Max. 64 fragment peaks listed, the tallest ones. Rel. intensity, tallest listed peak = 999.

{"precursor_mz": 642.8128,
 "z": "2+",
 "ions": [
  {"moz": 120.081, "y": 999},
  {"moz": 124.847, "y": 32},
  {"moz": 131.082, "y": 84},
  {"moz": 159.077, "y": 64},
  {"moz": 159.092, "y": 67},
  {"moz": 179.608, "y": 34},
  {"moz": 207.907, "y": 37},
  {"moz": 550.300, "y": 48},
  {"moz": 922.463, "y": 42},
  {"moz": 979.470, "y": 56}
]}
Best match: TGFGGM[+15.9949]TANTRR [highly likely, 90%]
Modified residues: oxidation on M6 | Precursor error: +5.4 ppm | Intensity explained: 85% | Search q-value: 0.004 | From protein: Cytochrome P450 monooxygenase ABA1 (SMACR_00265, A0A8S9A170) | Residues: 249-260 | Species: Sordaria macrospora
Marked peaks: 120.08 is imm F, 131.08 is a2, 159.08 is b2, 922.46 is y8, 979.47 is y9

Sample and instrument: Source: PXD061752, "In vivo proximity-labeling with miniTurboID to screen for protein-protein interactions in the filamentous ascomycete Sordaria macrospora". The sample was obtained from Sordaria macrospora. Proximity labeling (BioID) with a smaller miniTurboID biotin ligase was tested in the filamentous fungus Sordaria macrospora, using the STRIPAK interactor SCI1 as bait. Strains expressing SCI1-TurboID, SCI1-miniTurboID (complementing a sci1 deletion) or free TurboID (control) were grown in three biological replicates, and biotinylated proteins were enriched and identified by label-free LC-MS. Experimental condition: material: mycelium, biotin affinity-enriched proteins; medium: Biomalt maize medium. Digestion protease: trypsin. Tandem mass spectra were obtained on Q Exactive HF. The software merged each recognised isotope cluster into one peak at charge 1.